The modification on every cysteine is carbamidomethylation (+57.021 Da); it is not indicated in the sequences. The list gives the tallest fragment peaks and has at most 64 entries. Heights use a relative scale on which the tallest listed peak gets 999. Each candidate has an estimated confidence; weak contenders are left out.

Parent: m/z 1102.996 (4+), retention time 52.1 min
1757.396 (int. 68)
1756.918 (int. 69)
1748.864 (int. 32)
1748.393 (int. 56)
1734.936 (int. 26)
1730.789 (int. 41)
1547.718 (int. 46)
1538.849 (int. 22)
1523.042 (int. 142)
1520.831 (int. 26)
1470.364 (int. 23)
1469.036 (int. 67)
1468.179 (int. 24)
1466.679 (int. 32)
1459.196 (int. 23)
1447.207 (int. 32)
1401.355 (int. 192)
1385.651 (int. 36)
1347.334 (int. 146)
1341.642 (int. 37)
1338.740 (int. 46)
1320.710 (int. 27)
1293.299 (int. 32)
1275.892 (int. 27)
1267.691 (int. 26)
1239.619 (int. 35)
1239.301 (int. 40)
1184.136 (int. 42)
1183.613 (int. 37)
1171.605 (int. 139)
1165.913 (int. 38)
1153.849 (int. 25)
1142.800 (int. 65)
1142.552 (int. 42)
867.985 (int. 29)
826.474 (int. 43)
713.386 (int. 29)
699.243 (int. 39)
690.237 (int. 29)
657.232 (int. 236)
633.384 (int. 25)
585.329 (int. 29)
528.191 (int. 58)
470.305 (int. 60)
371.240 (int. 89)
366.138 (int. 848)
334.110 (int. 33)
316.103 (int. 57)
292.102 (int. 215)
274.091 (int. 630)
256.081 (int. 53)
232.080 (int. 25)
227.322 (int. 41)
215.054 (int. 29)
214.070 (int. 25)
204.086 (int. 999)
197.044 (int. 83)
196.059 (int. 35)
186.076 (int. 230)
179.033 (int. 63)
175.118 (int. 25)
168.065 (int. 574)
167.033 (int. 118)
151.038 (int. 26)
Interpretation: VSN[+2245.7990]QTLSLFFTVLQDVPVR
Confidence: 0.90
Mods: an N-glycan of composition HexNAc5Hex4NeuAc2 on N3 | Matched intensity: 64% | Measured neutral mass: 4407.955 Da | Order not fixed by the main ion series: V1-Q4, T5-L6, S7-L8, F9-V12, P17-V18
Matched peaks: y1 (175.118) | y3 (371.240) | y4 (470.305) | y5 (585.329) | y6 (713.386) | y7 (826.474) | y11 (1320.710) | y13 (1520.831) | y15(2+) (867.985) | oxonium HexNAc-2H2O (168.065) | oxonium HexNAc-H2O (186.076) | oxonium HexNAc (204.086) | oxonium NeuAc-H2O (274.091) | oxonium NeuAc (292.102) | oxonium HexHexNAc (366.138) | oxonium Hex2HexNAc (528.191) | oxonium HexHexNAcNeuAc (657.232) | Y1(2+) (1183.613) | Y4(2+) (1447.207)

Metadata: The sample: material: plasma. The peptides result from digestion with trypsin. The method of fragmentation was HCD.